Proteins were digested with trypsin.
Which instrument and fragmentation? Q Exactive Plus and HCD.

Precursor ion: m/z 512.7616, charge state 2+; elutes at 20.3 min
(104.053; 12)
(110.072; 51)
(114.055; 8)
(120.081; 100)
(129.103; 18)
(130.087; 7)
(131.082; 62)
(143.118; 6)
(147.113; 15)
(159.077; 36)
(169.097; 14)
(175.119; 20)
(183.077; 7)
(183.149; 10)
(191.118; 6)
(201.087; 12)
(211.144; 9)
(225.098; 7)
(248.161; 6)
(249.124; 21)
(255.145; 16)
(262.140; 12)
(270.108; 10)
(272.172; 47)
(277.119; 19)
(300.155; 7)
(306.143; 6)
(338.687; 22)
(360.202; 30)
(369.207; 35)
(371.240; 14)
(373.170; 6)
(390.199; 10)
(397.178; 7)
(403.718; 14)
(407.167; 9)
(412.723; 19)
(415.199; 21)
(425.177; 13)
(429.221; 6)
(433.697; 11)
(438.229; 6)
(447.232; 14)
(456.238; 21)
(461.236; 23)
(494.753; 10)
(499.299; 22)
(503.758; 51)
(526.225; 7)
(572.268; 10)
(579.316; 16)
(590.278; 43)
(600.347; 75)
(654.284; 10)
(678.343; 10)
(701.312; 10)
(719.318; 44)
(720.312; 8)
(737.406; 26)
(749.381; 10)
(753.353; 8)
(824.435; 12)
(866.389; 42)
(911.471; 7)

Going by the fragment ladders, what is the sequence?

The 2+ precursor at m/z 512.7616 corresponds to a neutral mass of 1023.509 Da.

With water plus a proton (19.018) as the starting point, the y ladder from the C-terminus reads:
y1 175.119: +156.101 = R
y2 272.172: +97.053 = P
y3 371.240: +99.068 = V
y4 499.299: +128.059 = Q
y5 600.347: +101.048 = T
y6 737.406: +137.059 = H
y7 824.435: +87.029 = S
y8 911.471: +87.036 = S
Going from the last y ion to the whole peptide (MH+): 113.04 = A with the terminal +42.01

The b ladder begins at 1.007 (a proton) and is read from the N-terminus:
b1 114.055: +113.048 = A with the terminal +42.01
b2 201.087: +87.032 = S
b4 425.177: +224.090 = perhaps H + S (order unknown)
b5 526.225: +101.048 = T
b6 654.284: +128.059 = Q
b7 753.353: +99.069 = V
The whole peptide (MH+ - H2O) lies 253.15 above the last b ion, matching perhaps P + R (order unknown)

So the match is (ac)-ASSHTQVPR, and its mass works out to 1023.510 Da.

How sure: very high, 99%
Peak identities: 110.07 is H immonium, 114.06 is b1, 175.12 is y1, 183.08 is b2-H2O, 201.09 is b2, 225.10 is SH internal, 255.15 is y2-NH3, 270.11 is b3-H2O, 272.17 is y2, 360.20 is y6-H2O++, 369.21 is y6++, 371.24 is y3, 403.72 is y7-H2O++, 407.17 is b4-H2O, 412.72 is y7++, 425.18 is b4, 447.23 is y8-H2O++, 456.24 is y8++, 499.30 is y4, 503.76 is parent-H2O++, 526.23 is b5, 600.35 is y5, 654.28 is b6, 737.41 is y6, 753.35 is b7, 824.44 is y7, 911.47 is y8
Further peaks fit a co-eluting peptide: SAFEEAQDK/2 at m/z 512.74, with 147.11 is y1, 159.08 is b2, 262.14 is y2, 306.14 is b3, 390.20 is y3, 461.24 is y4, 590.28 is y5, 719.32 is y6, 866.39 is y7